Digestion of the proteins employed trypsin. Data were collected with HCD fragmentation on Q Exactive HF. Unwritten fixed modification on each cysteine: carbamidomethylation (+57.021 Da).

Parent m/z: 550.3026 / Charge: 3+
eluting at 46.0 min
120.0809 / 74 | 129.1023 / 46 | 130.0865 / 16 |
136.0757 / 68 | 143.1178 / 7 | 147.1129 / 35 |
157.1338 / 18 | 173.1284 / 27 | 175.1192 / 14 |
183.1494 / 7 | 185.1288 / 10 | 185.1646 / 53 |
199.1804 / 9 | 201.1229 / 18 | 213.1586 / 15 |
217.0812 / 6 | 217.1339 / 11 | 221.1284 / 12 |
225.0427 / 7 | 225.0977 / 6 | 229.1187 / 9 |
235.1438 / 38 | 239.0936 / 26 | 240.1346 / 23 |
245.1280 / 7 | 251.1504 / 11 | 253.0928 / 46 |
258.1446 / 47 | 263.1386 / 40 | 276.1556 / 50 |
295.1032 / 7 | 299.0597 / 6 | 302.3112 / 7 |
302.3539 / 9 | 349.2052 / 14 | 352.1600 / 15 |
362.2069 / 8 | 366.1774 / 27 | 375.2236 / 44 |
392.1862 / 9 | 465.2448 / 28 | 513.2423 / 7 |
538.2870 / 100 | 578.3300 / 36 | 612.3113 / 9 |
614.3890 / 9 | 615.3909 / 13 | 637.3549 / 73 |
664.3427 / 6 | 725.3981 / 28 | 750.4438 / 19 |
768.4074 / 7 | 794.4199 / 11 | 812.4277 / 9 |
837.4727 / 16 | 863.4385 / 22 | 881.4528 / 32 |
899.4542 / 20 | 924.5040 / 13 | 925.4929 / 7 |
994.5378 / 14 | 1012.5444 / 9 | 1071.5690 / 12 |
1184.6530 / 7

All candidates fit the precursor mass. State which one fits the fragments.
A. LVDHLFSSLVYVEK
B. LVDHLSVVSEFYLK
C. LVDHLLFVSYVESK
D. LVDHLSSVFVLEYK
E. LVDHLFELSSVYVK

Select A (LVDHLFSSLVYVEK). The b and y ions that match come to 18 for A, 7 for B, 7 for C, 7 for D and 9 for E.

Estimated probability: 0.99
What each peak is: 147.1129 y1 | 276.1556 y2 | 375.2236 y3 | 538.2870 y4 | 637.3549 y5 | 750.4438 y6 | 837.4727 y7 | 924.5040 y8 | 1071.5690 y9 | 1184.6530 y10 | 768.4074 y13 2+ | 213.1586 b2 | 465.2448 b4 | 578.3300 b5 | 725.3981 b6 | 812.4277 b7 | 899.4542 b8 | 1012.5444 b9 | 129.1023 y1-H2O | 130.0865 y1-NH3 | 258.1446 y2-H2O | 794.4199 b7-H2O | 881.4528 b8-H2O | 994.5378 b9-H2O | 185.1646 a2 | 173.1284 internal SL-CO | 201.1229 internal SL | 225.0977 internal DH-CO | 229.1187 internal VE | 235.1438 internal VY-CO | 251.1504 internal HL | 253.0928 internal DH | 263.1386 internal VY | 352.1600 internal VDH | 362.2069 internal VYV | 366.1774 internal DHL | 513.2423 internal DHLF | 120.0809 immonium F | 136.0757 immonium Y